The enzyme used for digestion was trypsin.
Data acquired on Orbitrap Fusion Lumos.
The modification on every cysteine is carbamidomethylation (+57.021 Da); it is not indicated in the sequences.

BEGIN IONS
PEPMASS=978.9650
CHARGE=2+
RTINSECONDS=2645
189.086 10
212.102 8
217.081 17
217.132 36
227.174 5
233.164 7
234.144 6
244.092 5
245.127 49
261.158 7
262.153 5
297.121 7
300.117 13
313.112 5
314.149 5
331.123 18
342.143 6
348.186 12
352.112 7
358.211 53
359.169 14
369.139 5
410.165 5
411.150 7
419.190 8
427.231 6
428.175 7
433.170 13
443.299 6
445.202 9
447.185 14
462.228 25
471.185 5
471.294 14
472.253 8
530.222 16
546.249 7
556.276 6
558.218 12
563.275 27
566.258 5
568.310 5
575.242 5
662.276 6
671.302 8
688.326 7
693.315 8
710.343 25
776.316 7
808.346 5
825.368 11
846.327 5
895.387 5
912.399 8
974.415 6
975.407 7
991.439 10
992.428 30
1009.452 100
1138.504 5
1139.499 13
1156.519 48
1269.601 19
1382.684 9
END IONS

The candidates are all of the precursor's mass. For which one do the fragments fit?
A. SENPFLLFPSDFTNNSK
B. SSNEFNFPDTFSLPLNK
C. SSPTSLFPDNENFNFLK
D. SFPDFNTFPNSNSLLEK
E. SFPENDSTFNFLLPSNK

Select A (SENPFLLFPSDFTNNSK). Counting the matched b and y ions gives 16 for A, 2 for B, 0 for C, 1 for D and 4 for E.

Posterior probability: 0.99
Labelled peaks:
- 1009.452: y_9
- 358.211: internal PFL
- 245.127: internal PF
- 1156.519: y_10
- 217.132: internal PF-CO
- 992.428: y_9-NH3
- 563.275: y_5
- 710.343: y_6
- 462.228: y_4
- 1269.601: y_11
- 331.123: b_3
- 217.081: b_2
- 471.294: internal PFLL
- 359.169: internal NPF
- 447.185: internal FPSD
- 1139.499: y_10-NH3
- 300.117: internal PSD
- 348.186: y_3
- 558.218: b_5-NH3
- 825.368: y_7
- 991.439: y_9-H2O
- 189.086: a_2
- 1382.684: y_12
- 445.202: y_4-NH3
- 671.302: b_6-NH3
- 912.399: y_8
- 212.102: internal NP
- 693.315: y_6-NH3
- 472.253: internal NPFL
- 688.326: b_6
- 411.150: b_4-NH3
- 428.175: b_4
- 233.164: internal FL-CO
- 261.158: internal FL
- 546.249: y_5-NH3
- 234.144: y_2
- 662.276: internal PSDFTN
- 808.346: y_7-NH3
- 410.165: b_4-H2O
- 313.112: b_3-H2O
- 227.174: internal LL
- 244.092: internal EN
- 575.242: b_5
- 1138.504: y_10-H2O